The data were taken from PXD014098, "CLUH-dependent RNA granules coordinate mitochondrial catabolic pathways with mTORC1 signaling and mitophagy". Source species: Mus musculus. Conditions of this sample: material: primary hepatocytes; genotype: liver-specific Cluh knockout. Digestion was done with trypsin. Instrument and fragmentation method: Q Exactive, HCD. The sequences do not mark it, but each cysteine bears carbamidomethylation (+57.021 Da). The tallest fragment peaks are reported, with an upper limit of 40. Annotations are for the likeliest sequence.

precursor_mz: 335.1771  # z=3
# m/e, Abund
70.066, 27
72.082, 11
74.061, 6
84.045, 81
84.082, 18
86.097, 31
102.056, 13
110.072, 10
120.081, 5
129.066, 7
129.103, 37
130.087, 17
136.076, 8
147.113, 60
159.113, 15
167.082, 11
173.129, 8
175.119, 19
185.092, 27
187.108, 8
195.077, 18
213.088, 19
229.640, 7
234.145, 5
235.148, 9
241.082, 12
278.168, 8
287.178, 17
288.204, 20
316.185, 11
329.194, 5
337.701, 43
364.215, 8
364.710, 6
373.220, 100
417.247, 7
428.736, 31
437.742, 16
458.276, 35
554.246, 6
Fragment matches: 175.119 is y1 +R; 288.204 is y2 +I; 417.247 is y3 +E; 287.178 is y4^2+ +R; 337.701 is y5^2+ +T; 373.220 is y6^2+ +A; 437.742 is y7^2+ +E; 364.215 is y6-18^2+; 364.710 is y6-17^2+; 428.736 is y7-18^2+; 241.082 is b2-18; 102.056 is a1; 329.194 is ATR internal; 74.061 is imm T; 84.045 is imm E-18; 86.097 is imm L/I
Candidates, best first: {"EEATREIR": "almost certain, 99%"}
Formula: C40H70N14O16 | Measured neutral mass: 1002.509 Da | Stretches of unproven order: none